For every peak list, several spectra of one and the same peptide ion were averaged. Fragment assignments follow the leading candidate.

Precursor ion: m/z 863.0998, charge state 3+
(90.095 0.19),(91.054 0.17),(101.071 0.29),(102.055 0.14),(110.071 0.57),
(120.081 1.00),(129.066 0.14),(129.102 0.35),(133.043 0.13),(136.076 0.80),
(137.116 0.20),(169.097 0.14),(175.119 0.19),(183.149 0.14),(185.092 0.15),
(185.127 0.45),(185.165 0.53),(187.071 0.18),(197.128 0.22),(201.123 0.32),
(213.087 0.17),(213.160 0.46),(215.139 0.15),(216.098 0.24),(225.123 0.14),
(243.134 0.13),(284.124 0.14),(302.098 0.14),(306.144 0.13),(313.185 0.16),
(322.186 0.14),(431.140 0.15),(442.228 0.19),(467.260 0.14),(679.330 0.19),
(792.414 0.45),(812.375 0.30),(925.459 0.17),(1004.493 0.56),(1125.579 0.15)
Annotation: immonium Y at 136.076, immonium H at 110.071, y8 at 1004.493, a2 at 185.165, b2 at 213.160, y6 at 792.414, y1 at 185.127, immonium Q at 101.071, internal-VP at 197.128, y5 at 679.330, internal-GE at 187.071, internal-PD at 213.087, internal-PD-CO at 185.092, internal-EI-CO at 215.139, internal-DGEE at 431.140, y2 at 322.186, internal-DGE at 302.098, immonium E at 102.055, internal-EI-H2O at 225.123, internal-EI at 243.134, immonium C(cam) at 133.043
Potential peptides: {"IVLQLDGEEIVDC(+57.02)VPDIGYHHR(+10.01)": "very likely"}
Mods: carbamidomethylation on C13 and a heavy SILAC label on R22; Cleavages seen: 6 of 21; Protein: NADH-quinone oxidoreductase subunit C/D (nuoC, P33599); Location: 229-250

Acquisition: This one is from Escherichia coli. Spectra were acquired by HCD fragmentation.